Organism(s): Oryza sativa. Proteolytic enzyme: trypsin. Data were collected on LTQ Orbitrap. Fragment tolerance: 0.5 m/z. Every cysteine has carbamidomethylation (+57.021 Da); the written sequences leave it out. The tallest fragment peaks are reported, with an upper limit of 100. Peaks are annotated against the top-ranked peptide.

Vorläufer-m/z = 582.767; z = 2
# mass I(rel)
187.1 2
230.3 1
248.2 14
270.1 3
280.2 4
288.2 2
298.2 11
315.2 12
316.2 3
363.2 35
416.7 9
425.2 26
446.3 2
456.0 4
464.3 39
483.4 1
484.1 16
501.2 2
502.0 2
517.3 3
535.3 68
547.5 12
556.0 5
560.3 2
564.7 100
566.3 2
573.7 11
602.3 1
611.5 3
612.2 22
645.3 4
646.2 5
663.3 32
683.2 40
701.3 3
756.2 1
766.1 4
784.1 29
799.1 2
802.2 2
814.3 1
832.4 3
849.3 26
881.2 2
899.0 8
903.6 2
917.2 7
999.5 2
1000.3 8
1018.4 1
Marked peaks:
248.2 → y2 +TK
363.2 → y3 +D
464.3 → y4 +T
535.3 → y5 +A
663.3 → y6 +Q
849.3 → y7 +W
425.2 → y7^2+
316.2 → b2 +EW
701.3 → b5 +WQA
517.3 → y5-18
645.3 → y6-18
832.4 → y7-17
298.2 → b2-18
484.1 → b3-18
612.2 → b4-18
1000.3 → b8-18
416.7 → y7-18^2+ or y7-17^2+
573.7 → parent-18^2+
ID: EWWQATDTK
How sure: high
Modified residues: none
Monoisotopic mass: 1163.5247 Da
Matched intensity: 56%
Backbone bonds with an ion: 6 of 8
Source protein: Os06g0115100 protein (Os06g0115100, A3B7R5)
Protein positions: 42-50
Observed mass: 1163.519 Da